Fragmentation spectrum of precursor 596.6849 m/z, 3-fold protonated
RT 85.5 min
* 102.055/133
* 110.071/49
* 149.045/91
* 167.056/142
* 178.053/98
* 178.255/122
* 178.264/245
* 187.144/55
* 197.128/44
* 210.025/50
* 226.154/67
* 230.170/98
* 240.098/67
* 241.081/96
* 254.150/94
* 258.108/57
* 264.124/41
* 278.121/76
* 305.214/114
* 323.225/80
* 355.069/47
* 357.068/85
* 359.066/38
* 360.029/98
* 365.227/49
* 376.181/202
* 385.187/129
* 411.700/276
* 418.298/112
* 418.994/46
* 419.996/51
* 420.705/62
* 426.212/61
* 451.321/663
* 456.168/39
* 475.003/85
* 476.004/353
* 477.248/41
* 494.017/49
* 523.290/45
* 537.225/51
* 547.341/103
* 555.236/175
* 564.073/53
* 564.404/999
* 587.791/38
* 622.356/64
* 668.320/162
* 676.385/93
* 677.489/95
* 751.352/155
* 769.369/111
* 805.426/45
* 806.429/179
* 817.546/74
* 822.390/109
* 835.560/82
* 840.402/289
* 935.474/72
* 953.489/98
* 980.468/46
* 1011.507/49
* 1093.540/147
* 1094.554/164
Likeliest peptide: HGC[Carbamidomethyl]TVLTALGTILK[TMTpro]
Confidence in the match: secure
Lower-ranked matches: n/a
Elemental formula: C73[13C]7H139N19[15N]2O22S | Explained intensity: 55% | Cleavages seen: 9 of 13 | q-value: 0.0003 | Protein: Myoglobin (Mb, P04247) | Location: 65-78 | Measured neutral mass: 1787.033 Da | Order not shown by the fragments: H1-T4, G10-T11
Peak labels: 110.071 [H immonium]; 278.121 [b5^2]; 305.214 [cleaved tag]; 376.181 [b7-H2O^2]; 385.187 [b7^2]; 411.700 [b8-H2O^2]; 420.705 [b8^2]; 451.321 [y1]; 456.168 [b4]; 477.248 [b9^2]; 537.225 [b5-H2O]; 555.236 [b5]; 564.404 [y2]; 668.320 [b6]; 677.489 [y3]; 751.352 [b7-H2O]; 769.369 [b7]; 817.546 [y5-H2O]; 822.390 [b8-H2O]; 835.560 [y5]; 840.402 [b8]; 935.474 [b9-H2O]; 953.489 [b9]; 1093.540 [b11-H2O]

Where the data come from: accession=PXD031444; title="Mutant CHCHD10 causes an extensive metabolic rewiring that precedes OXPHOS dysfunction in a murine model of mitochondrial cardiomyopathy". The biological source of the sample is Mus musculus. Protein cleavage by trypsin. Which instrument and fragmentation? Orbitrap Fusion Lumos and HCD.